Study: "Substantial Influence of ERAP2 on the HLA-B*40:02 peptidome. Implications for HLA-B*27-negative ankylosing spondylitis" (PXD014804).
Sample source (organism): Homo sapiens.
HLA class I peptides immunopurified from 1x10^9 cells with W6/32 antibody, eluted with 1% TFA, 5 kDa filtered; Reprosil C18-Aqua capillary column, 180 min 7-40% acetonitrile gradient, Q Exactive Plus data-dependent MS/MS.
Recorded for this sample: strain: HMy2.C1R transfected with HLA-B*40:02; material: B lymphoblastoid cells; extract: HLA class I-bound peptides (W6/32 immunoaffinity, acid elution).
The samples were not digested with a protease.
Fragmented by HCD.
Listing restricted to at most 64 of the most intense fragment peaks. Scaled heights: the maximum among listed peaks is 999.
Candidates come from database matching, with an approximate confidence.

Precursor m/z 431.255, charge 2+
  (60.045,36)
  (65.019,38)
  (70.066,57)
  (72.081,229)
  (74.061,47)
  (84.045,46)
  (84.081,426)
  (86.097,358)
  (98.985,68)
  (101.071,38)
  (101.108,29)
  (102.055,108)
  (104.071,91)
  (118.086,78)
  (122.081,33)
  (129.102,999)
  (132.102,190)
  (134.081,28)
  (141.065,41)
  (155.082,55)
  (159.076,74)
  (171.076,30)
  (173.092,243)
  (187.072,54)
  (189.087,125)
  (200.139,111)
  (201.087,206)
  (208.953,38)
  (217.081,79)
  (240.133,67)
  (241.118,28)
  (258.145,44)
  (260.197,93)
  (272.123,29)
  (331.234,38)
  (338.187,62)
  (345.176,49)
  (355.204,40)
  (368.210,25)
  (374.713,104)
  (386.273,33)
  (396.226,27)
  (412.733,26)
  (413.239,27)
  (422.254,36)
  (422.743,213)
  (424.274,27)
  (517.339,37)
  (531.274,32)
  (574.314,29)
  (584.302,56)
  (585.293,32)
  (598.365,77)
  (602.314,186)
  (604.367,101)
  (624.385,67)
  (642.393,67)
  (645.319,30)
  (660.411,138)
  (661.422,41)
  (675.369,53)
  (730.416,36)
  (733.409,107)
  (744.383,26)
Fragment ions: immonium K-NH3 (84.081), immonium L/I (86.097), immonium V (72.081), parent-NH3++ (422.743), y1 (132.102), b6 (602.314), immonium E (102.055), y7 (733.409), y6 (604.367), y2 (260.197), b2-H2O (240.133), b6-H2O (584.302), b3 (345.176), immonium E-H2O (84.045), b2 (258.145), y3 (331.234), y5 (517.339), parent-H2O++ (422.254), immonium S (60.045), b7 (730.416), b5 (531.274), b6-NH3 (585.293), a1 (101.108), b2-NH3 (241.118)
What it could be:
- KESSVAKL | 0.95
Theoretical neutral mass: 860.4967 Da; From protein: MOB-like protein phocein (MOB4, Q9Y3A3); Protein's organism: Homo sapiens; Neutral mass: 860.495 Da; Residues whose order the peaks leave open: S4-V5